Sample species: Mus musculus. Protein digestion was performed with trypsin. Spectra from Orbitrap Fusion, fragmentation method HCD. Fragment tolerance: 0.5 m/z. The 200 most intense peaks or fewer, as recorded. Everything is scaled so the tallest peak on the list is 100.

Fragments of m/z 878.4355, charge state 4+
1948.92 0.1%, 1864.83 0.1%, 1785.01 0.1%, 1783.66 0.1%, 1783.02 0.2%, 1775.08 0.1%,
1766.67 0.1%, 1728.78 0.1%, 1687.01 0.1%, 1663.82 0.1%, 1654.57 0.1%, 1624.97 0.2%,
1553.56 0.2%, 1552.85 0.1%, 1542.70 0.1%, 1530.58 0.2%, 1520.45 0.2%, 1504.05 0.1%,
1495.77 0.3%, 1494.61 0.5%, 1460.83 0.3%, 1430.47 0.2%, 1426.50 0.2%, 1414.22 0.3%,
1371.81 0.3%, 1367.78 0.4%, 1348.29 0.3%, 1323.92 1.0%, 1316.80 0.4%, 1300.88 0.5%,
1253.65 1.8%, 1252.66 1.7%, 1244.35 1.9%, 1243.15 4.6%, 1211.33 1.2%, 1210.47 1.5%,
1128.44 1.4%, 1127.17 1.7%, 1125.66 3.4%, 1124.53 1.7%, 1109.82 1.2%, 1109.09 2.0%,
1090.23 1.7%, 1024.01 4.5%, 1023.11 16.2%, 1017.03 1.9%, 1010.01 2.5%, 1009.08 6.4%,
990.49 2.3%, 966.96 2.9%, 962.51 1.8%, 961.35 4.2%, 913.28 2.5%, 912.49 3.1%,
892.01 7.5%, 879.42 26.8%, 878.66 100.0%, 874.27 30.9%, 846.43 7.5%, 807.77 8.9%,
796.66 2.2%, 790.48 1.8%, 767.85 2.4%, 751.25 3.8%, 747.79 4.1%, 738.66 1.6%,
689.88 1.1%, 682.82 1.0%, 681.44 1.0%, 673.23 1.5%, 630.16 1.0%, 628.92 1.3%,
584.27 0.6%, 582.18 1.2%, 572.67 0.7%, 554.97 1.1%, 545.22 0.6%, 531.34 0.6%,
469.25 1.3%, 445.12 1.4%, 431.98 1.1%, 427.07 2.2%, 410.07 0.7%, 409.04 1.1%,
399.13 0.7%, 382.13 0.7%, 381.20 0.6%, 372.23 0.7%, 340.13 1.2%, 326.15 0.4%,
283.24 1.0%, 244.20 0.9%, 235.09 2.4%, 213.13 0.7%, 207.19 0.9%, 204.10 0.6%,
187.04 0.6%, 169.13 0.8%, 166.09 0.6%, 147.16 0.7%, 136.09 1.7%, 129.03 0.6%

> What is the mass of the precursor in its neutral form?
M = (m/z − 1.00728) × 4 = 3509.713 Da.

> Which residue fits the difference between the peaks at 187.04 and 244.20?
Observed 57.16, residue mass 57.02, matched to glycine (G).

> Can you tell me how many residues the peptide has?
32 residues long.

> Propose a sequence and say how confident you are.
EGGGGSPAYHLPHPHPHPPQHAQYVGPYRLEK
Est. probability: 0.99
Alternative assignments: none

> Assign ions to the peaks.
129.03 y1-H2O, 136.09 immonium Y, 147.16 y1, 169.13 b2-H2O, 187.04 b2, 244.20 b3, 283.24 b4-H2O, 340.13 b5-H2O, 372.23 y3-NH3, 427.07 b6-H2O, 431.98 y7^2+, 445.12 b6, 673.23 y17^3+, 751.25 y19^3+, 874.27 precursor-H2O^4+, 892.01 y15^2+, 912.49 y23^3+, 961.35 y8, 962.51 y8 isotope, 966.96 y24^3+, 1009.08 y17^2+, 1023.11 y26^3+, 1109.09 y30^3+, 1124.53 y9, 1243.15 y21^2+, 1252.66 y10, 1728.78 b17

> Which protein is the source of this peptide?
Serine/threonine-protein kinase BRSK1 (Brsk1, Q5RJI5), residues 7 to 38.

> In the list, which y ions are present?
y1, y7, y8, y9, y10, y15, y17, y19, y21, y23, y24, y26 and y30.

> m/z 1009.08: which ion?
The peak at m/z 1009.08 is the ion y17^2+, which here means the last 17 residues (PHPPQHAQYVGPYRLEK), charge 2+.